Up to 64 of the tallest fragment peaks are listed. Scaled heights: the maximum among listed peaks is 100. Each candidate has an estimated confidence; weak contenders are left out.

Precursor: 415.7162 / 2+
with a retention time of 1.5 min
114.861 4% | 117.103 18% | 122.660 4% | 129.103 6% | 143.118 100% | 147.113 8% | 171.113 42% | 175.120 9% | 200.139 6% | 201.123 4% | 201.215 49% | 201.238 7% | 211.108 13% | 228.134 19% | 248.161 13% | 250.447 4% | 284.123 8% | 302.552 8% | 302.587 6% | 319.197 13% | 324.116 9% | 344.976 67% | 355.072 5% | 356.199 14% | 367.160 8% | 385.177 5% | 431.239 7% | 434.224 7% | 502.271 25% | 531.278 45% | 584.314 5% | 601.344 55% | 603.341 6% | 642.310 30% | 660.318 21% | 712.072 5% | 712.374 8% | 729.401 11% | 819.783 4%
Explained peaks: 147.113 = y1, 248.161 = y2, 319.197 = y3, 434.224 = y4, 531.278 = y5, 660.318 = y6, 171.113 = b2, 129.103 = y1-H2O, 642.310 = y6-H2O, 143.118 = a2, 284.123 = PDA internal
Proposed peptide: AVEPDATK
How sure: confident
Lower-ranked matches: n/a
Chemical formula: C35H59N9O14 | Calculated monoisotopic mass: 829.4181 Da | Share of listed intensity explained: 43% | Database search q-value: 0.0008

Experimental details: Sample: Tenebrio molitor. Conditions of this sample: material: ovary; time: 1 days post-eclosion. Protein digestion was performed with trypsin. Tandem mass spectra were obtained on Q Exactive HF by means of HCD fragmentation.